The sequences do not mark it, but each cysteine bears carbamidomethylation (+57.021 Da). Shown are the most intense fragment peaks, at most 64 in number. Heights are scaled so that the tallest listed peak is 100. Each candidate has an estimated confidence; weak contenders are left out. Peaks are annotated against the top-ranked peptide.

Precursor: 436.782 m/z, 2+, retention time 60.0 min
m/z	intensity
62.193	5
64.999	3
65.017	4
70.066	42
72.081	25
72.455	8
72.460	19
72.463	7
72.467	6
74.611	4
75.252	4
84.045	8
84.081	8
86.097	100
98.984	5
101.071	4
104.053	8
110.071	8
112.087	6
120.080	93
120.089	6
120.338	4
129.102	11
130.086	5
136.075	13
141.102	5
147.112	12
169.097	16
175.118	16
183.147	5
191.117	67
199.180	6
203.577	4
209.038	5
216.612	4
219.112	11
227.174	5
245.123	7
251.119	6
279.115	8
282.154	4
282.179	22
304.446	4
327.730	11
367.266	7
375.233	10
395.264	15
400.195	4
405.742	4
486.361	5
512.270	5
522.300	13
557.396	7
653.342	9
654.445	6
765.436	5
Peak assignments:
* 147.112 = y1+ +K
* 486.361 = y4+ +ILI
* 557.396 = y5+ +A
* 654.445 = y6+ +P
* 327.730 = y6++
* 219.112 = b2+ +AF
* 129.102 = y1-H2O+
* 130.086 = y1-NH3+
* 191.117 = a2+
* 141.102 = int(PA-CO)
* 169.097 = int(PA)
* 199.180 = int(IL-CO)
* 227.174 = int(IL)
* 282.179 = int(PAI)
* 395.264 = int(PAIL)
* 70.066 = P immonium
* 84.081 = K-NH3 immonium
* 86.097 = L/I immonium
* 120.080 = F immonium
Best hit: AFPAILIK
Confidence: 95%
Lower-ranked matches: none in contention
Mods: none
Theoretical neutral mass: 871.5531 Da
Explained intensity: 63%
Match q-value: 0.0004
Protein: Putative Fimbriae Z protein (NITMOv2_3919, A0A0K2GHG9)
Species: Nitrospira moscoviensis
Observed mass: 871.549 Da

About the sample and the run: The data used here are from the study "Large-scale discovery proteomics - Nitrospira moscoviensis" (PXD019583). The material is from Nitrospira moscoviensis. Experimental condition: run type: fraction series; strain: M-1; genome: NZ_CP011801.1; material: cells; medium: NOB mineral salts medium with nitrite; setting: membrane bioreactor, steady state; extract: soluble protein fraction, high pH reversed-phase fractionated; fraction: high pH fraction 8. Digest: trypsin. Recorded on Q Exactive.